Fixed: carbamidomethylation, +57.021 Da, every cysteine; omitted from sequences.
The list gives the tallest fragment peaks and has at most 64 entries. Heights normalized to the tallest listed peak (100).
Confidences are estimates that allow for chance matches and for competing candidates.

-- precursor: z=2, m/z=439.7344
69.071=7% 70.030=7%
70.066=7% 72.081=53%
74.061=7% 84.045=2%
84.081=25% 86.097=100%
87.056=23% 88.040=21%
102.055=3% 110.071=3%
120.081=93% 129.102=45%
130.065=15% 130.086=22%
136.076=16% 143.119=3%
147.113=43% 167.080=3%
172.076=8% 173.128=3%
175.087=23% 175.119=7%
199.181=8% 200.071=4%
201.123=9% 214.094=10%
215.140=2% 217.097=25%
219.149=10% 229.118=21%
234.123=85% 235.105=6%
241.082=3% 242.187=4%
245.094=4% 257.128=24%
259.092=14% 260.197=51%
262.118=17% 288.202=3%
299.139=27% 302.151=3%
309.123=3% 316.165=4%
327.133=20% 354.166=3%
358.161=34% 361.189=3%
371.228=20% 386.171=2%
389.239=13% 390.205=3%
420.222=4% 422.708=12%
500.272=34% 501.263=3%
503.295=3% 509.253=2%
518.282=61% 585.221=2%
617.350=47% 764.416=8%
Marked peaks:
147.113  y1 +K
260.197  y2 +I
389.239  y3 +E
518.282  y4 +E
617.350  y5 +V
764.416  y6 +F
262.118  b2 +NF
361.189  b3 +V
129.102  y1-H2O
130.086  y1-NH3
242.187  y2-H2O
371.228  y3-H2O
500.272  y4-H2O
245.094  b2-NH3
87.056  a1
234.123  a2
201.123  VE-CO internal
229.118  VE internal
241.082  EE-H2O internal
259.092  EE internal
358.161  VEE internal
72.081  imm(V)
84.045  imm(E-H2O)
84.081  imm(K-NH3)
86.097  imm(L/I)
102.055  imm(E)
120.081  imm(F)
Leading candidate: NFVEEIK [50%]; alternatively NFVEELK [50%]
These differ only by I and L, which have the same mass.
Precursor neutral mass: 877.454 Da

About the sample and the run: The specimen is from Dreissena polymorpha. Enzymatic digestion was performed using trypsin. The measurements were made on Q Exactive HF.